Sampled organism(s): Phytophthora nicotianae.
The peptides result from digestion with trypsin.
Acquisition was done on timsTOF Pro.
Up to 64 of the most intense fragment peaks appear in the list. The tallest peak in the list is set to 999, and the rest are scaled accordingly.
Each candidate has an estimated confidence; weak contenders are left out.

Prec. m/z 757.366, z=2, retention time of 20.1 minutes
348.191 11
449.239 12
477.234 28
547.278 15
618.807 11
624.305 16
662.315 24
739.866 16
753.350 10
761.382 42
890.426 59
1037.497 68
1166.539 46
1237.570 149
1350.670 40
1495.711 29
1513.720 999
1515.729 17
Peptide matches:
- YLAEFQ[Deamidated]VDDERK - confident
Cleavages seen: 8 of 11 | Observed mass: 1512.717 Da
Fragment annotation:
348.191 11 b3
449.239 12 a4
477.234 28 b4
547.278 15 y4
618.807 11 ?
624.305 16 b5
662.315 24 y5
739.866 16 ?
753.350 10 b6
761.382 42 y6
890.426 59 y7
1037.497 68 y8
1166.539 46 y9
1237.570 149 y10
1350.670 40 y11
1495.711 29 ?
1513.720 999 parent
1515.729 17 ?